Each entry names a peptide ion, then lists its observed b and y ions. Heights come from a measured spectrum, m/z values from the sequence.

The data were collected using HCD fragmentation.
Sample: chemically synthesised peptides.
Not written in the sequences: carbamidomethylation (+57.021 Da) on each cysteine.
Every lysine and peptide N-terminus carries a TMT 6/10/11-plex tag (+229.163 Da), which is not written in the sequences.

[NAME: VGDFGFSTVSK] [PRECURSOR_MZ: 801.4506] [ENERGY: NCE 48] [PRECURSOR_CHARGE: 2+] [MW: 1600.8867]
          MZ    Rel. Int.          ion
     329.239         33.0         b(1)
     376.276         28.0         y(1)
     386.260         17.0         b(2)
     463.308         32.0         y(2)
     501.287        100.0         b(3)
     562.376          9.0         y(3)
     648.355         10.0         b(4)
     663.424          5.0         y(4)
     705.377         17.0         b(5)
     750.456          5.0         y(5)
     852.445          8.0         b(6)
     897.524          1.0         y(6)
     939.477          6.0         b(7)
     954.546          1.0         y(7)
    1040.525          2.0         b(8)
    1101.614          1.0         y(8)

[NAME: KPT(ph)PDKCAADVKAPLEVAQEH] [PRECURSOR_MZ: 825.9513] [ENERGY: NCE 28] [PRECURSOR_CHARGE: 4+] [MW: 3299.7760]
          MZ    Rel. Int.          ion
     156.077         49.0         y(1)
     285.119         13.0         y(2)
     294.218          7.0       b(1)^2
     413.178          4.0         y(3)
     433.251         12.0       b(3)^2
     484.215          7.0         y(4)
     539.291          5.0       b(5)^2
     583.283          4.0         y(5)
     587.428         17.0         b(1)
     712.326          2.0         y(6)
     717.920          3.0       b(6)^2
     725.417         22.0      y(11)^2
     742.077         21.0      y(16)^3
     770.102          4.0      b(12)^3
     782.930          4.0      y(12)^2
     793.781         13.0      b(13)^3
     797.935          5.0       b(7)^2
     812.770        100.0      y(18)^3
     818.449          1.0      y(13)^2
     863.826          3.0      b(15)^3
     865.495          3.0         b(3)
     905.459          6.0      y(20)^3
     906.841          8.0      b(16)^3
     922.463          5.0         y(8)
     926.486         15.0      b(10)^2
     939.863          9.0      b(17)^3
     963.542         11.0      b(18)^3
     993.500          2.0         y(9)
    1006.229         16.0      b(19)^3
    1049.243         40.0      b(20)^3
    1077.575          7.0         b(5)
    1112.612          5.0      y(16)^2
    1218.651         10.0      y(18)^2

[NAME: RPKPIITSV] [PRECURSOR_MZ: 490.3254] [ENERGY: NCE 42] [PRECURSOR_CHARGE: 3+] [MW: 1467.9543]
          MZ    Rel. Int.          ion
     118.086         58.0         y(1)
     193.639         17.0       b(1)^2
     205.118         88.0         y(2)
     306.166          7.0         y(3)
     386.271         65.0         b(1)
     420.795         20.0       b(3)^2
     469.321         36.0       b(4)^2
     483.324         19.0         b(2)
     525.863        100.0       b(5)^2
     582.405         27.0       b(6)^2
     632.929         10.0       b(7)^2
    1050.719          4.0         b(5)

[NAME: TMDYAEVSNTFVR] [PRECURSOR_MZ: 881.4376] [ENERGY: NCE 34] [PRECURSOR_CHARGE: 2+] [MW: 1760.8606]
          MZ    Rel. Int.          ion
     175.119         37.0         y(1)
     274.187          5.0         y(2)
     331.218         34.0         b(1)
     421.256         10.0         y(3)
     462.258         13.0         b(2)
     577.285        100.0         b(3)
     723.378         13.0         y(6)
     740.349         14.0         b(4)
     811.386         18.0         b(5)
     822.447         22.0         y(7)
     940.428         39.0         b(6)
     951.489          8.0         y(8)
    1022.527         12.0         y(9)
    1039.497         21.0         b(7)
    1126.529          7.0         b(8)
    1185.590         50.0        y(10)
    1240.572          6.0         b(9)
    1300.617         18.0        y(11)
    1341.619          9.0        b(10)
    1431.657         19.0        y(12)